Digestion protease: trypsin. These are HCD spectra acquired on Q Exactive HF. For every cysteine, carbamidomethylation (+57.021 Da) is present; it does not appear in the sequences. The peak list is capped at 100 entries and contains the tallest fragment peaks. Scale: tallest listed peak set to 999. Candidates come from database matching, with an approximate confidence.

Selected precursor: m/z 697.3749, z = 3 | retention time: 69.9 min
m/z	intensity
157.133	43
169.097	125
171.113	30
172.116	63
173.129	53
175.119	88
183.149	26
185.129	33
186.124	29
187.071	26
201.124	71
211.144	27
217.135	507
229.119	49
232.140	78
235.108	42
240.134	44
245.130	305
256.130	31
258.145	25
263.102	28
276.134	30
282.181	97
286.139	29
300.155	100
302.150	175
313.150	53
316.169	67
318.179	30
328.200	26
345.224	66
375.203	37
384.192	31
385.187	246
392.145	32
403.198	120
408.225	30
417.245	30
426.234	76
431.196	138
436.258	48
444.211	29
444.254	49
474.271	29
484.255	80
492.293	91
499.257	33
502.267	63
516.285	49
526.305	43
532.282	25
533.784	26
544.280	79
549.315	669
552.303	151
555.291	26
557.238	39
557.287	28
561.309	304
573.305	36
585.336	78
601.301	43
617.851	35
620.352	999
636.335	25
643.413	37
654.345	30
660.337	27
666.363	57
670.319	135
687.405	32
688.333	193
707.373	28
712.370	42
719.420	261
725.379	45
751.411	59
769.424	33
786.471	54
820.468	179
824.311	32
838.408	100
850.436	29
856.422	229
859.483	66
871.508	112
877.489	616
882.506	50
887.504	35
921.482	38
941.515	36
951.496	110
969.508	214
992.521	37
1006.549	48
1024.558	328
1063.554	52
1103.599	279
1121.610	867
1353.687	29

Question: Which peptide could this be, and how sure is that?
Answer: MLADLGSPALPFGTVAGFIGR - very high, 99%

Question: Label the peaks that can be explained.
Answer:
620.352 y6
1121.610 y11
549.315 y5
877.489 y9
217.135 a2
1024.558 y10
245.130 b2
561.309 y11(2+)
1103.599 y11-H2O
719.420 y7
856.422 b9
969.508 b10
688.333 b7
820.468 y8
302.150 internal PFG
552.303 y11-H2O(2+)
431.196 b4
670.319 b7-H2O
169.097 internal PA
403.198 a4
951.496 b10-H2O
300.155 internal LAD
838.408 b9-H2O
282.181 internal PAL
492.293 y4
175.119 y1
544.280 b5
232.140 y2
201.124 internal TV
316.169 b3
345.224 y3
859.483 y9-H2O
502.267 internal PFGTV
313.150 internal GSPA
173.129 internal TV-CO
229.119 internal DL
516.285 a5
1006.549 y10-H2O
240.134 internal LGS-H2O
526.305 internal PALPF
157.133 internal LA-CO
601.301 b6
375.203 internal VAGF
941.515 a10
573.305 a6
617.851 y12(2+)
185.129 internal LA
256.130 internal SPA
171.113 internal LG
276.134 internal AGF
1353.687 b14-H2O
286.139 internal DLG
660.337 a7
211.144 internal LP
328.200 y3-NH3
183.149 internal LP-CO
187.071 internal AD
258.145 internal LGS
532.282 y5-NH3
Likely also present: DFEMVGEIADVPM[Oxidation]ILVGNK (3+), giving b2 263.102, y3 318.179, b3 392.145, y4 417.245, y6 643.413, y8 887.504